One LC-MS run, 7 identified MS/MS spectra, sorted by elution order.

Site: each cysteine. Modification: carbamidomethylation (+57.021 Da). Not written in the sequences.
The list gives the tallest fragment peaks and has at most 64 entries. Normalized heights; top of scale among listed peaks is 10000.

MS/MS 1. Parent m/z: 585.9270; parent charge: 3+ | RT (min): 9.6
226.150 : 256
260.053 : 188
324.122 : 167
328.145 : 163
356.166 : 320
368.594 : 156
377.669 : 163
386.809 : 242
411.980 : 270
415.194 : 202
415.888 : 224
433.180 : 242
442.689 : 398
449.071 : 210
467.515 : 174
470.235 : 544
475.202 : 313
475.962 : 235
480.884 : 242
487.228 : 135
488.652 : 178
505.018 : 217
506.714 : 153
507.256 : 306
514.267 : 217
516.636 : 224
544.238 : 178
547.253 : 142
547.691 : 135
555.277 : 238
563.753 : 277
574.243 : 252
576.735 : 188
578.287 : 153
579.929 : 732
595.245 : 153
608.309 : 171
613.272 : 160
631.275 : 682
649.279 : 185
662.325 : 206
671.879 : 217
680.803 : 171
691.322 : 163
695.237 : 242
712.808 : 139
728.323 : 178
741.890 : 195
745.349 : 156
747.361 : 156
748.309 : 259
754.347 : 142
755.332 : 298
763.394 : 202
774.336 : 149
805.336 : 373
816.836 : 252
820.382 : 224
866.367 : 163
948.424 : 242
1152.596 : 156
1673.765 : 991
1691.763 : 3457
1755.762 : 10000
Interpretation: EREESIEEM(ox)HHADK (highly likely, 90%)
Modifications: oxidation on M9
Assignments:
226.150 : 256 [unassigned]
260.053 : 188 [unassigned]
324.122 : 167 [unassigned]
328.145 : 163 [unassigned]
356.166 : 320 [unassigned]
368.594 : 156 [unassigned]
377.669 : 163 [y(6)^2+]
386.809 : 242 [unassigned]
411.980 : 270 [unassigned]
415.194 : 202 [b(3)]
415.888 : 224 [unassigned]
433.180 : 242 [y(7)-H2O^2+]
442.689 : 398 [unassigned]
449.071 : 210 [unassigned]
467.515 : 174 [unassigned]
470.235 : 544 [y(4)]
475.202 : 313 [unassigned]
475.962 : 235 [unassigned]
480.884 : 242 [unassigned]
487.228 : 135 [unassigned]
488.652 : 178 [unassigned]
505.018 : 217 [unassigned]
506.714 : 153 [y(8)^2+]
507.256 : 306 [unassigned]
514.267 : 217 [unassigned]
516.636 : 224 [unassigned]
544.238 : 178 [b(4)]
547.253 : 142 [unassigned]
547.691 : 135 [unassigned]
555.277 : 238 [unassigned]
563.753 : 277 [unassigned]
574.243 : 252 [unassigned]
576.735 : 188 [unassigned]
578.287 : 153 [unassigned]
579.929 : 732 [prec-H2O^3+]
595.245 : 153 [unassigned]
608.309 : 171 [unassigned]
613.272 : 160 [unassigned]
631.275 : 682 [b(5)]
649.279 : 185 [unassigned]
662.325 : 206 [unassigned]
671.879 : 217 [unassigned]
680.803 : 171 [unassigned]
691.322 : 163 [unassigned]
695.237 : 242 [unassigned]
712.808 : 139 [unassigned]
728.323 : 178 [unassigned]
741.890 : 195 [unassigned]
745.349 : 156 [unassigned]
747.361 : 156 [unassigned]
748.309 : 259 [unassigned]
754.347 : 142 [unassigned]
755.332 : 298 [unassigned]
763.394 : 202 [unassigned]
774.336 : 149 [unassigned]
805.336 : 373 [b(13)^2+]
816.836 : 252 [unassigned]
820.382 : 224 [unassigned]
866.367 : 163 [unassigned]
948.424 : 242 [y(8)-CH4SO]
1152.596 : 156 [unassigned]
1673.765 : 991 [unassigned]
1691.763 : 3457 [unassigned]
1755.762 : 10000 [prec]

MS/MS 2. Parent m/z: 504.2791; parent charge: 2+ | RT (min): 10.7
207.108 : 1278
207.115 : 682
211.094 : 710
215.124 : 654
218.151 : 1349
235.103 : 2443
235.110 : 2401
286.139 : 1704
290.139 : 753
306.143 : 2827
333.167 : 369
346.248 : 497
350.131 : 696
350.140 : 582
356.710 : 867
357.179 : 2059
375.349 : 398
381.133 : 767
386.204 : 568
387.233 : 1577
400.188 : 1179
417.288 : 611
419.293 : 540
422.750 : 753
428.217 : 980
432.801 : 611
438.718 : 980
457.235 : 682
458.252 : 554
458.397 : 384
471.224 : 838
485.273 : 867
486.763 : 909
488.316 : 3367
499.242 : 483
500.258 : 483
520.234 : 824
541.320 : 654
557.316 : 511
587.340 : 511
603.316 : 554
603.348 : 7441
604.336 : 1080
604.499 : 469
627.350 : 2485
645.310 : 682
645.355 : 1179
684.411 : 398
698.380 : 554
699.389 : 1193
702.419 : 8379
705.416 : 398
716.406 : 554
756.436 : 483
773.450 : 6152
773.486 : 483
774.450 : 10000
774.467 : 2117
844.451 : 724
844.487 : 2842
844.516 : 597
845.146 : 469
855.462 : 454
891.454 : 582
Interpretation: YAAVDAAKAK (almost certain, 99%)
Modifications: none
Assignments:
207.108 : 1278 [unassigned]
207.115 : 682 [a(2)]
211.094 : 710 [unassigned]
215.124 : 654 [unassigned]
218.151 : 1349 [y(2)]
235.103 : 2443 [unassigned]
235.110 : 2401 [b(2)]
286.139 : 1704 [internal AVD]
290.139 : 753 [unassigned]
306.143 : 2827 [b(3)]
333.167 : 369 [unassigned]
346.248 : 497 [y(3)]
350.131 : 696 [unassigned]
350.140 : 582 [unassigned]
356.710 : 867 [unassigned]
357.179 : 2059 [internal AAVD]
375.349 : 398 [unassigned]
381.133 : 767 [unassigned]
386.204 : 568 [internal DAAK]
387.233 : 1577 [y(8)^2+]
400.188 : 1179 [unassigned]
417.288 : 611 [y(4)]
419.293 : 540 [unassigned]
422.750 : 753 [y(9)^2+]
428.217 : 980 [unassigned]
432.801 : 611 [unassigned]
438.718 : 980 [unassigned]
457.235 : 682 [unassigned]
458.252 : 554 [unassigned]
458.397 : 384 [unassigned]
471.224 : 838 [unassigned]
485.273 : 867 [unassigned]
486.763 : 909 [unassigned]
488.316 : 3367 [y(5)]
499.242 : 483 [unassigned]
500.258 : 483 [unassigned]
520.234 : 824 [b(5)]
541.320 : 654 [unassigned]
557.316 : 511 [unassigned]
587.340 : 511 [unassigned]
603.316 : 554 [unassigned]
603.348 : 7441 [y(6)]
604.336 : 1080 [unassigned]
604.499 : 469 [unassigned]
627.350 : 2485 [unassigned]
645.310 : 682 [unassigned]
645.355 : 1179 [unassigned]
684.411 : 398 [y(7)-H2O]
698.380 : 554 [unassigned]
699.389 : 1193 [unassigned]
702.419 : 8379 [y(7)]
705.416 : 398 [unassigned]
716.406 : 554 [unassigned]
756.436 : 483 [y(8)-NH3]
773.450 : 6152 [y(8)]
773.486 : 483 [unassigned]
774.450 : 10000 [unassigned]
774.467 : 2117 [unassigned]
844.451 : 724 [unassigned]
844.487 : 2842 [y(9)]
844.516 : 597 [unassigned]
845.146 : 469 [unassigned]
855.462 : 454 [unassigned]
891.454 : 582 [unassigned]

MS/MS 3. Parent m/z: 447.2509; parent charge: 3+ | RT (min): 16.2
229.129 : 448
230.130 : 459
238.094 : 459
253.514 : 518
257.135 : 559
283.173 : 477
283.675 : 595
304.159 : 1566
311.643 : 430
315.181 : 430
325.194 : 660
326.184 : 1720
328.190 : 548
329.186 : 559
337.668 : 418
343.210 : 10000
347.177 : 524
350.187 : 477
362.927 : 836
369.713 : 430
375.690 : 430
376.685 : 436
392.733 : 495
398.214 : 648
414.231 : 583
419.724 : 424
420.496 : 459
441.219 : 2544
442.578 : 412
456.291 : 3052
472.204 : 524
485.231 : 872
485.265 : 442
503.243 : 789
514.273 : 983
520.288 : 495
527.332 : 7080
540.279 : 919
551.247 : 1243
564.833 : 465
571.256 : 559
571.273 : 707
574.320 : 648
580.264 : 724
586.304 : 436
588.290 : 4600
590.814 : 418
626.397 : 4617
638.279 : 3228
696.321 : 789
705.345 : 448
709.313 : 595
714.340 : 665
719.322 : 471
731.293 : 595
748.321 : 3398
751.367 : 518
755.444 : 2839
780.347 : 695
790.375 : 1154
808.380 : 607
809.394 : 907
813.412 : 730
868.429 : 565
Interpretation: NPSTGKEVAIPAR (almost certain, 99%)
Modifications: none
Assignments:
229.129 : 448 [y(2)-NH3]
230.130 : 459 [unassigned]
238.094 : 459 [unassigned]
253.514 : 518 [unassigned]
257.135 : 559 [unassigned]
283.173 : 477 [unassigned]
283.675 : 595 [unassigned]
304.159 : 1566 [unassigned]
311.643 : 430 [unassigned]
315.181 : 430 [unassigned]
325.194 : 660 [unassigned]
326.184 : 1720 [y(3)-NH3]
328.190 : 548 [unassigned]
329.186 : 559 [unassigned]
337.668 : 418 [unassigned]
343.210 : 10000 [y(3)]
347.177 : 524 [unassigned]
350.187 : 477 [unassigned]
362.927 : 836 [unassigned]
369.713 : 430 [y(7)-NH3^2+]
375.690 : 430 [unassigned]
376.685 : 436 [unassigned]
392.733 : 495 [unassigned]
398.214 : 648 [unassigned]
414.231 : 583 [unassigned]
419.724 : 424 [unassigned]
420.496 : 459 [unassigned]
441.219 : 2544 [unassigned]
442.578 : 412 [unassigned]
456.291 : 3052 [y(4)]
472.204 : 524 [unassigned]
485.231 : 872 [unassigned]
485.265 : 442 [unassigned]
503.243 : 789 [unassigned]
514.273 : 983 [unassigned]
520.288 : 495 [unassigned]
527.332 : 7080 [y(5)]
540.279 : 919 [unassigned]
551.247 : 1243 [unassigned]
564.833 : 465 [y(11)^2+]
571.256 : 559 [unassigned]
571.273 : 707 [unassigned]
574.320 : 648 [b(12)-H2O^2+]
580.264 : 724 [unassigned]
586.304 : 436 [unassigned]
588.290 : 4600 [unassigned]
590.814 : 418 [unassigned]
626.397 : 4617 [y(6)]
638.279 : 3228 [unassigned]
696.321 : 789 [b(7)-H2O]
705.345 : 448 [unassigned]
709.313 : 595 [unassigned]
714.340 : 665 [b(7)]
719.322 : 471 [unassigned]
731.293 : 595 [unassigned]
748.321 : 3398 [unassigned]
751.367 : 518 [unassigned]
755.444 : 2839 [y(7)]
780.347 : 695 [unassigned]
790.375 : 1154 [unassigned]
808.380 : 607 [unassigned]
809.394 : 907 [unassigned]
813.412 : 730 [b(8)]
868.429 : 565 [unassigned]

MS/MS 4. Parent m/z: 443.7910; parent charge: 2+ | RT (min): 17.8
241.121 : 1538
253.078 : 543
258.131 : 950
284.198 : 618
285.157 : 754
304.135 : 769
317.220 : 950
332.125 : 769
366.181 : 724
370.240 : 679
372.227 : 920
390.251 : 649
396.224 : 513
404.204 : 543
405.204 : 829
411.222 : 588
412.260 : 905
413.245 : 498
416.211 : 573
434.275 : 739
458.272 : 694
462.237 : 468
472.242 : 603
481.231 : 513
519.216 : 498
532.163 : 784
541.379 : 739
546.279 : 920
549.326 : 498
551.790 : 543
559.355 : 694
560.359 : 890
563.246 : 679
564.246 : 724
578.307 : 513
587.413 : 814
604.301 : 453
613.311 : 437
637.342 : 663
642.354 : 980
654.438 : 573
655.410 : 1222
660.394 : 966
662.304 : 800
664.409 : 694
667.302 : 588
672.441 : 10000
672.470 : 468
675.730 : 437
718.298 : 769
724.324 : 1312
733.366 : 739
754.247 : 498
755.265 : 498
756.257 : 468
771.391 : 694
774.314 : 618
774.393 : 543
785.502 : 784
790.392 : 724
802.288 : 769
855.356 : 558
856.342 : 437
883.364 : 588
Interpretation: TILGLNKK (highly likely, 90%)
Modifications: none
Assignments:
241.121 : 1538 [unassigned]
253.078 : 543 [unassigned]
258.131 : 950 [unassigned]
284.198 : 618 [internal ILG]
285.157 : 754 [internal GLN]
304.135 : 769 [unassigned]
317.220 : 950 [unassigned]
332.125 : 769 [unassigned]
366.181 : 724 [unassigned]
370.240 : 679 [unassigned]
372.227 : 920 [y(3)-NH3]
390.251 : 649 [unassigned]
396.224 : 513 [unassigned]
404.204 : 543 [unassigned]
405.204 : 829 [unassigned]
411.222 : 588 [unassigned]
412.260 : 905 [unassigned]
413.245 : 498 [unassigned]
416.211 : 573 [unassigned]
434.275 : 739 [unassigned]
458.272 : 694 [unassigned]
462.237 : 468 [unassigned]
472.242 : 603 [unassigned]
481.231 : 513 [unassigned]
519.216 : 498 [unassigned]
532.163 : 784 [unassigned]
541.379 : 739 [unassigned]
546.279 : 920 [unassigned]
549.326 : 498 [unassigned]
551.790 : 543 [unassigned]
559.355 : 694 [y(5)]
560.359 : 890 [unassigned]
563.246 : 679 [unassigned]
564.246 : 724 [unassigned]
578.307 : 513 [unassigned]
587.413 : 814 [unassigned]
604.301 : 453 [unassigned]
613.311 : 437 [unassigned]
637.342 : 663 [unassigned]
642.354 : 980 [unassigned]
654.438 : 573 [unassigned]
655.410 : 1222 [y(6)-NH3]
660.394 : 966 [unassigned]
662.304 : 800 [unassigned]
664.409 : 694 [unassigned]
667.302 : 588 [unassigned]
672.441 : 10000 [y(6)]
672.470 : 468 [unassigned]
675.730 : 437 [unassigned]
718.298 : 769 [unassigned]
724.324 : 1312 [unassigned]
733.366 : 739 [unassigned]
754.247 : 498 [unassigned]
755.265 : 498 [unassigned]
756.257 : 468 [unassigned]
771.391 : 694 [unassigned]
774.314 : 618 [unassigned]
774.393 : 543 [unassigned]
785.502 : 784 [unassigned]
790.392 : 724 [unassigned]
802.288 : 769 [unassigned]
855.356 : 558 [unassigned]
856.342 : 437 [unassigned]
883.364 : 588 [unassigned]

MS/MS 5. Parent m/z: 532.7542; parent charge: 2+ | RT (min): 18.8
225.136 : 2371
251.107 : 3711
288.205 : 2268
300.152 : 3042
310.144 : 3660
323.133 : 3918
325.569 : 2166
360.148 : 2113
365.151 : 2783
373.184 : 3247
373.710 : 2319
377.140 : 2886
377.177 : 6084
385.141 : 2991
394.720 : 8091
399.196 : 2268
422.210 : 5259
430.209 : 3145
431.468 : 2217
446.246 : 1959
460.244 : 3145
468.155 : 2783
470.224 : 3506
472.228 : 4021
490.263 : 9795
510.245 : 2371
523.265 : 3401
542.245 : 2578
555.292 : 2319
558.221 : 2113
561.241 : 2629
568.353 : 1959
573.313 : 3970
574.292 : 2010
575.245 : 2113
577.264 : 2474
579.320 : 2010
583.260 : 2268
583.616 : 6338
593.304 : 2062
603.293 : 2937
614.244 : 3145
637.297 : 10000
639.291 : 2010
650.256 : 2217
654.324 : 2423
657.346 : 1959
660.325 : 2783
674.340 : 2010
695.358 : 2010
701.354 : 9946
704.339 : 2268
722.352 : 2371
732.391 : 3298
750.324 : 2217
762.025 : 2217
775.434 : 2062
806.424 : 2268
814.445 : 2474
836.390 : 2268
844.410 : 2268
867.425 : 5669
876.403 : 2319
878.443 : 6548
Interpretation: GELQM(ox)LDSR (almost certain, 99%)
Modifications: oxidation on M5
Assignments:
225.136 : 2371 [unassigned]
251.107 : 3711 [unassigned]
288.205 : 2268 [unassigned]
300.152 : 3042 [b(3)]
310.144 : 3660 [y(5)-H2O^2+]
323.133 : 3918 [unassigned]
325.569 : 2166 [unassigned]
360.148 : 2113 [y(3)-NH3]
365.151 : 2783 [unassigned]
373.184 : 3247 [unassigned]
373.710 : 2319 [unassigned]
377.140 : 2886 [unassigned]
377.177 : 6084 [y(3)]
385.141 : 2991 [unassigned]
394.720 : 8091 [unassigned]
399.196 : 2268 [unassigned]
422.210 : 5259 [unassigned]
430.209 : 3145 [unassigned]
431.468 : 2217 [unassigned]
446.246 : 1959 [unassigned]
460.244 : 3145 [unassigned]
468.155 : 2783 [unassigned]
470.224 : 3506 [unassigned]
472.228 : 4021 [unassigned]
490.263 : 9795 [y(4)]
510.245 : 2371 [unassigned]
523.265 : 3401 [unassigned]
542.245 : 2578 [unassigned]
555.292 : 2319 [unassigned]
558.221 : 2113 [b(5)-NH3]
561.241 : 2629 [unassigned]
568.353 : 1959 [unassigned]
573.313 : 3970 [unassigned]
574.292 : 2010 [unassigned]
575.245 : 2113 [b(5)]
577.264 : 2474 [unassigned]
579.320 : 2010 [unassigned]
583.260 : 2268 [unassigned]
583.616 : 6338 [unassigned]
593.304 : 2062 [unassigned]
603.293 : 2937 [unassigned]
614.244 : 3145 [unassigned]
637.297 : 10000 [y(5)]
639.291 : 2010 [unassigned]
650.256 : 2217 [unassigned]
654.324 : 2423 [unassigned]
657.346 : 1959 [unassigned]
660.325 : 2783 [unassigned]
674.340 : 2010 [unassigned]
695.358 : 2010 [unassigned]
701.354 : 9946 [y(6)-CH4SO]
704.339 : 2268 [unassigned]
722.352 : 2371 [unassigned]
732.391 : 3298 [unassigned]
750.324 : 2217 [unassigned]
762.025 : 2217 [unassigned]
775.434 : 2062 [unassigned]
806.424 : 2268 [unassigned]
814.445 : 2474 [y(7)-CH4SO]
836.390 : 2268 [unassigned]
844.410 : 2268 [unassigned]
867.425 : 5669 [unassigned]
876.403 : 2319 [unassigned]
878.443 : 6548 [y(7)]

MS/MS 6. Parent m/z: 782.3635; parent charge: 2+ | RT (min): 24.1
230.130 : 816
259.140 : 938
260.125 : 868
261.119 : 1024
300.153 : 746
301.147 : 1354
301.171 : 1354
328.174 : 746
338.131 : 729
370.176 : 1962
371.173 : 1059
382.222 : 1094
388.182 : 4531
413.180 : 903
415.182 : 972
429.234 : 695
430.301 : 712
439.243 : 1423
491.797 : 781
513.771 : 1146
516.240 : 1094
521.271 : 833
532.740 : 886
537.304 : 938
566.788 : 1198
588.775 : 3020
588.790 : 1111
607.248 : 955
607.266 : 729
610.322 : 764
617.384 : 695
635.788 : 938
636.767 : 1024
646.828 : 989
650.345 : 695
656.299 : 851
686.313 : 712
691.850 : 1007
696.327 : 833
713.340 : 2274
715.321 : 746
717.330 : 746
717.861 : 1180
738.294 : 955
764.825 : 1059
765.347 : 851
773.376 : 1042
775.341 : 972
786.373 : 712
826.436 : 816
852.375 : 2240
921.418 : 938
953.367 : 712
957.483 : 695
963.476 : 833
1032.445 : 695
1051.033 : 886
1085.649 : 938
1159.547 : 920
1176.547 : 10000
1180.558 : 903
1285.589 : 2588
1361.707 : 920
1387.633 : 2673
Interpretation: SATQPEVIMSEDEK (highly likely, 90%)
Modifications: none
Assignments:
230.130 : 816 [unassigned]
259.140 : 938 [unassigned]
260.125 : 868 [b(3)]
261.119 : 1024 [unassigned]
300.153 : 746 [unassigned]
301.147 : 1354 [unassigned]
301.171 : 1354 [unassigned]
328.174 : 746 [unassigned]
338.131 : 729 [unassigned]
370.176 : 1962 [b(4)-H2O]
371.173 : 1059 [unassigned]
382.222 : 1094 [unassigned]
388.182 : 4531 [b(4)]
413.180 : 903 [unassigned]
415.182 : 972 [unassigned]
429.234 : 695 [unassigned]
430.301 : 712 [unassigned]
439.243 : 1423 [unassigned]
491.797 : 781 [unassigned]
513.771 : 1146 [unassigned]
516.240 : 1094 [unassigned]
521.271 : 833 [unassigned]
532.740 : 886 [unassigned]
537.304 : 938 [unassigned]
566.788 : 1198 [unassigned]
588.775 : 3020 [y(10)^2+]
588.790 : 1111 [unassigned]
607.248 : 955 [y(5)]
607.266 : 729 [unassigned]
610.322 : 764 [unassigned]
617.384 : 695 [unassigned]
635.788 : 938 [unassigned]
636.767 : 1024 [unassigned]
646.828 : 989 [unassigned]
650.345 : 695 [unassigned]
656.299 : 851 [unassigned]
686.313 : 712 [unassigned]
691.850 : 1007 [unassigned]
696.327 : 833 [b(7)-NH3]
713.340 : 2274 [b(7)]
715.321 : 746 [unassigned]
717.330 : 746 [unassigned]
717.861 : 1180 [unassigned]
738.294 : 955 [y(6)]
764.825 : 1059 [unassigned]
765.347 : 851 [unassigned]
773.376 : 1042 [unassigned]
775.341 : 972 [unassigned]
786.373 : 712 [unassigned]
826.436 : 816 [b(8)]
852.375 : 2240 [unassigned]
921.418 : 938 [unassigned]
953.367 : 712 [unassigned]
957.483 : 695 [b(9)]
963.476 : 833 [unassigned]
1032.445 : 695 [unassigned]
1051.033 : 886 [unassigned]
1085.649 : 938 [unassigned]
1159.547 : 920 [unassigned]
1176.547 : 10000 [y(10)]
1180.558 : 903 [unassigned]
1285.589 : 2588 [unassigned]
1361.707 : 920 [unassigned]
1387.633 : 2673 [y(12)-H2O]

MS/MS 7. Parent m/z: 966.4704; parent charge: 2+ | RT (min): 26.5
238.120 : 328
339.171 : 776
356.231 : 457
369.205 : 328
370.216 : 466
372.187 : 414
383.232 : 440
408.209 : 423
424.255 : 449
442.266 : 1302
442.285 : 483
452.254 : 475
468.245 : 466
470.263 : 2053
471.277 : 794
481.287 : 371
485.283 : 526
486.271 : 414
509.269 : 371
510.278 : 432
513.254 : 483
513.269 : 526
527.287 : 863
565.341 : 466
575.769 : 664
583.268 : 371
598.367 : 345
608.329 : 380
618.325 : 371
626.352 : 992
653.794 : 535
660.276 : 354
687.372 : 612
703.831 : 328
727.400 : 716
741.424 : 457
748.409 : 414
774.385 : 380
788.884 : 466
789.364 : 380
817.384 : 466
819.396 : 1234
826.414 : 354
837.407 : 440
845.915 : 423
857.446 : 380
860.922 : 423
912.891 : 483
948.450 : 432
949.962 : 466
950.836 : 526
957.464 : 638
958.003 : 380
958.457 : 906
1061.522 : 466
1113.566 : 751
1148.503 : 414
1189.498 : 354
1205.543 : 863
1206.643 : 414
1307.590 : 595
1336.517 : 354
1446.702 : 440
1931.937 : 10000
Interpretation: ELGGIGVTGSNQSNDDLQK (highly likely, 90%)
Modifications: none
Assignments:
238.120 : 328 [unassigned]
339.171 : 776 [b(4)-H2O]
356.231 : 457 [unassigned]
369.205 : 328 [unassigned]
370.216 : 466 [unassigned]
372.187 : 414 [unassigned]
383.232 : 440 [unassigned]
408.209 : 423 [unassigned]
424.255 : 449 [unassigned]
442.266 : 1302 [a(5)]
442.285 : 483 [unassigned]
452.254 : 475 [b(5)-H2O]
468.245 : 466 [unassigned]
470.263 : 2053 [b(5)]
471.277 : 794 [unassigned]
481.287 : 371 [unassigned]
485.283 : 526 [unassigned]
486.271 : 414 [unassigned]
509.269 : 371 [b(6)-H2O]
510.278 : 432 [unassigned]
513.254 : 483 [unassigned]
513.269 : 526 [unassigned]
527.287 : 863 [b(6)]
565.341 : 466 [unassigned]
575.769 : 664 [unassigned]
583.268 : 371 [unassigned]
598.367 : 345 [unassigned]
608.329 : 380 [b(7)-H2O]
618.325 : 371 [unassigned]
626.352 : 992 [b(7)]
653.794 : 535 [y(12)^2+]
660.276 : 354 [unassigned]
687.372 : 612 [unassigned]
703.831 : 328 [unassigned]
727.400 : 716 [b(8)]
741.424 : 457 [unassigned]
748.409 : 414 [unassigned]
774.385 : 380 [unassigned]
788.884 : 466 [unassigned]
789.364 : 380 [unassigned]
817.384 : 466 [unassigned]
819.396 : 1234 [y(7)]
826.414 : 354 [unassigned]
837.407 : 440 [unassigned]
845.915 : 423 [unassigned]
857.446 : 380 [unassigned]
860.922 : 423 [unassigned]
912.891 : 483 [unassigned]
948.450 : 432 [unassigned]
949.962 : 466 [unassigned]
950.836 : 526 [unassigned]
957.464 : 638 [prec-H2O^2+]
958.003 : 380 [unassigned]
958.457 : 906 [unassigned]
1061.522 : 466 [unassigned]
1113.566 : 751 [b(12)]
1148.503 : 414 [y(10)]
1189.498 : 354 [unassigned]
1205.543 : 863 [y(11)]
1206.643 : 414 [unassigned]
1307.590 : 595 [unassigned]
1336.517 : 354 [unassigned]
1446.702 : 440 [unassigned]
1931.937 : 10000 [prec]

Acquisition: In terms of species, the sample is from Brucella abortus. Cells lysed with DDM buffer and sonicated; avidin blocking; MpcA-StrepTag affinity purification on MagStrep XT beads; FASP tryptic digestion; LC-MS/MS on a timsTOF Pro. The sample: material: cell lysate; extract: Strep-tag affinity pull-down of MpcA (MagStrep XT beads). Digestion: trypsin. Instrument of acquisition: timsTOF Pro.